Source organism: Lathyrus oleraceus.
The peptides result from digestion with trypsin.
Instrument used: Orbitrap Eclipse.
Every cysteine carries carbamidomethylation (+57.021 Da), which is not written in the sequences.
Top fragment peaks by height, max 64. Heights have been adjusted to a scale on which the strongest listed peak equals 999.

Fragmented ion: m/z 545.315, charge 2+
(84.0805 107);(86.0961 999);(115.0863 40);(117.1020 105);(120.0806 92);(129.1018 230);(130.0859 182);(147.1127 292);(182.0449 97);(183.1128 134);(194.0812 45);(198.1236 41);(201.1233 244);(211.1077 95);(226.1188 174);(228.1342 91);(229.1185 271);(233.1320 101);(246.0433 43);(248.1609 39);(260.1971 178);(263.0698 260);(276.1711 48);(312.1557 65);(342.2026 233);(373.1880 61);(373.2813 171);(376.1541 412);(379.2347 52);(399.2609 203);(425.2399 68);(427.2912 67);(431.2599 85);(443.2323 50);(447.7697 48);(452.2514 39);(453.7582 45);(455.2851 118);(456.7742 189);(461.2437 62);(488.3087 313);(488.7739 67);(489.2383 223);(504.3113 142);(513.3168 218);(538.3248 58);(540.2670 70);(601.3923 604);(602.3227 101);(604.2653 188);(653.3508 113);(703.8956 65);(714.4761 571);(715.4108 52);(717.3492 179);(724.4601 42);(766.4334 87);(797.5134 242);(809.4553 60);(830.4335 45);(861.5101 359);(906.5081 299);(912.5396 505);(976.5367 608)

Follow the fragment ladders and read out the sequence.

At charge 2+, a precursor m/z of 545.315 gives a neutral mass of 1088.615 Da.

y ions in order from the C-terminus, measured from water plus a proton (19.018):
y1 147.1127: +128.0949 = K
y2 260.1971: +113.0844 = L/I
y3 373.2813: +113.0842 = L/I
y4 488.3087: +115.0274 = D
y5 601.3923: +113.0836 = L/I
y6 714.4761: +113.0838 = L/I
y7 861.5101: +147.0340 = M(+15.99)
y8 976.5367: +115.0266 = D
Last y ion to whole peptide (MH+): 113.09 = L/I

b ions: N-terminus first, starting mass one proton (1.007):
b2 229.1185: +228.1112 = tentatively D + L/I, or E + V, or M + P, order unknown
b3 376.1541: +147.0356 = M(+15.99)
b4 489.2383: +113.0842 = L/I
b5 602.3227: +113.0844 = L/I
b6 717.3492: +115.0265 = D
b7 830.4335: +113.0843 = L/I
Whole peptide (MH+, less water) minus the last b ion: 241.18 = tentatively K + L/I, order unknown

With a calculated mass of 1088.615 Da, IDM(ox)IIDIIK is the matched peptide. The steps do not tell L from I, so the letters chosen there are not shown by the ladders.

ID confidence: 0.99
Explained peaks:
* 86.0961 = immonium L/I
* 976.5367 = y8
* 601.3923 = y5
* 714.4761 = y6
* 912.5396 = y8-CH4SO
* 376.1541 = b3
* 861.5101 = y7
* 488.3087 = y4
* 147.1127 = y1
* 229.1185 = b2
* 263.0698 = int(DM(ox))
* 201.1233 = a2
* 797.5134 = y7-CH4SO
* 342.2026 = int(IID)
* 129.1018 = y1-H2O
* 489.2383 = b4
* 513.3168 = prec-CH4SO²⁺
* 399.2609 = y7-CH4SO²⁺
* 456.7742 = y8-CH4SO²⁺
* 130.0859 = y1-NH3
* 717.3492 = b6
* 260.1971 = y2
* 373.2813 = y3
* 455.2851 = int(IIDI)
* 653.3508 = b6-CH4SO
* 84.0805 = immonium K-NH3
* 602.3227 = b5
* 211.1077 = b2-H2O
* 766.4334 = b7-CH4SO
* 431.2599 = y7²⁺
* 425.2399 = b4-CH4SO
* 488.7739 = y8²⁺
* 312.1557 = b3-CH4SO
* 461.2437 = a4
* 538.3248 = b5-CH4SO
* 830.4335 = b7